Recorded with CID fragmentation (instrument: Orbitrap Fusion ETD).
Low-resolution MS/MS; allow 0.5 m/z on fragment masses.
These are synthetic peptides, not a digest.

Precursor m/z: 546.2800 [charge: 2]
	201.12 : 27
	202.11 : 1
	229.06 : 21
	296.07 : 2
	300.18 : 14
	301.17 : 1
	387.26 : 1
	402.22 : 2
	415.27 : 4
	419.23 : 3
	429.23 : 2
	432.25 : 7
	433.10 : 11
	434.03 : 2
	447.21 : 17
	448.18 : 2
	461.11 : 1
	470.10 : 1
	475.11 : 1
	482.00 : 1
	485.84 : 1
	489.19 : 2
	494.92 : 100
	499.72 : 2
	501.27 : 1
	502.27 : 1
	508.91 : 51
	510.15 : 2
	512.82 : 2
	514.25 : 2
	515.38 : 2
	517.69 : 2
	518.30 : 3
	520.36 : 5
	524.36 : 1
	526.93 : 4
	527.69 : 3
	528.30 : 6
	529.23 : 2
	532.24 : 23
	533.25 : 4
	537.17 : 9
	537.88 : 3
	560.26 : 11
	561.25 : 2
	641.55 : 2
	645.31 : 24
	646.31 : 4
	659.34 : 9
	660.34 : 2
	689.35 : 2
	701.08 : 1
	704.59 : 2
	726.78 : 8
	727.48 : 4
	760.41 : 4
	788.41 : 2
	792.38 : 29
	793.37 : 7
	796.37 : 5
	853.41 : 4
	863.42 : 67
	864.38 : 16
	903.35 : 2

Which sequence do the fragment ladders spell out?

The precursor's neutral mass is 1090.545 Da, given m/z 546.2800 and charge 2+.

Stepping through the y ions from the C-terminus, beginning from water plus a proton (19.018):
y ion 433.10: +414.08 = a gap (residues unknown)
y ion 532.24: +99.14 = V
y ion 645.31: +113.07 = L/I
y ion 792.38: +147.07 = F
y ion 863.42: +71.04 = A
Gap between the last y ion and the whole peptide (MH+): 228.13 = possibly D + L/I, or E + V, or M + P, or N + N

b fragments, read from the N-terminus, starting with one proton (1.007):
b2 229.06: +228.05 = possibly D + L/I, or E + V, or M + P, or N + N
b3 300.18: +71.12 = A
b4 447.21: +147.03 = F
b5 560.26: +113.05 = L/I
b6 659.34: +99.08 = V
b7 796.37: +137.03 = H
b8 853.41: +57.04 = G
Delta mass, final b ion to full peptide (MH+ minus water): 220.13 = possibly G + Y

Combined: [228.05]AFLVHG[220.13]. These steps give only the mass of each gap. L = Leu or Ile.

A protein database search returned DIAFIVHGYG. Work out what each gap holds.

228.05 Da is DI, whose residues add up to 228.111.
220.13 Da is YG, whose residues add up to 220.085.
Calculated mass 1090.545 Da; observed 1090.545 Da.

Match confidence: secure
Annotated peaks: 201.12 a2, 229.06 b2, 300.18 b3, 415.27 y4-H2O, 419.23 a4, 432.25 y8^2, 433.10 y4, 434.03 y4 13C, 447.21 b4, 448.18 b4 13C, 508.91 b9^2, 532.24 y5, 533.25 y5 13C, 537.17 precursor-H2O^2, 560.26 b5, 561.25 b5 13C, 645.31 y6, 646.31 y6 13C, 659.34 b6, 660.34 b6 13C, 792.38 y7, 793.37 y7 13C, 796.37 b7, 853.41 b8, 863.42 y8, 864.38 y8 13C